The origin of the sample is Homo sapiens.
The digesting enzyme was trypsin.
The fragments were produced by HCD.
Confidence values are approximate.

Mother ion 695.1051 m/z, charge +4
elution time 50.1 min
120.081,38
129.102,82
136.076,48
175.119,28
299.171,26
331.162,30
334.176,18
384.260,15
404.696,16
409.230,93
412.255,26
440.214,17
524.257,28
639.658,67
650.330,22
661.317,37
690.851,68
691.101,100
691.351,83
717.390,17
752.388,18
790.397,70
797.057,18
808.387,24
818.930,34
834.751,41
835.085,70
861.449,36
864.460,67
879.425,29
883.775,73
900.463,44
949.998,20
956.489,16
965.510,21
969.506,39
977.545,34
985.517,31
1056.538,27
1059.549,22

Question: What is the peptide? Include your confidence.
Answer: KFLQTQDDRPFFLYVAFHDPHR - 99%

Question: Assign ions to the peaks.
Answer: 120.081 = immonium F; 136.076 = immonium Y; 175.119 = y1; 331.162 = y5++; 334.176 = internal-YVA; 404.696 = y6++; 409.230 = y3; 440.214 = y7++; 524.257 = y4; 639.658 = y15+++; 661.317 = y5; 690.851 = parent-NH3++++; 691.101 = parent-NH3++++ iso1; 691.351 = parent-NH3++++ iso2; 790.397 = b19+++; 797.057 = y19+++; 808.387 = y6; 818.930 = b13++; 834.751 = y20+++; 835.085 = y20+++ iso1; 861.449 = b7; 879.425 = y7; 883.775 = y21+++; 900.463 = b14++; 949.998 = b15++; 985.517 = b16++